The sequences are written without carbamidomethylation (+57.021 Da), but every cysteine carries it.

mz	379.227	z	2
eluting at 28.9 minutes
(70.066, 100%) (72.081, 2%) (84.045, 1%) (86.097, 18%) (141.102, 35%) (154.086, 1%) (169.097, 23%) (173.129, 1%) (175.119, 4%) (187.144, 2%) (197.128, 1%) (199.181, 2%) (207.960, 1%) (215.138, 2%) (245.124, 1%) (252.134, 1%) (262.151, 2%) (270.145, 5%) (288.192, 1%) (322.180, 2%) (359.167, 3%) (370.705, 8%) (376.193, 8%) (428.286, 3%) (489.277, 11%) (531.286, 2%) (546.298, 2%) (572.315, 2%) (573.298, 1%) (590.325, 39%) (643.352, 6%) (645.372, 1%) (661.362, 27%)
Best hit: LSEPALK
P(correct): 60%
Also possible: none
Neutral mass: 756.439 Da
Annotation: 70.07 = imm. P, 86.10 = imm. L/I, 428.29 = y4, 173.13 = a2, 84.05 = imm. E-H2O

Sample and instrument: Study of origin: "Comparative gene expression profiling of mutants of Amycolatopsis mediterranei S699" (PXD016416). Organism: Amycolatopsis mediterranei S699. The sample: material: cells. Digestion of the proteins employed trypsin. Spectra from Q Exactive.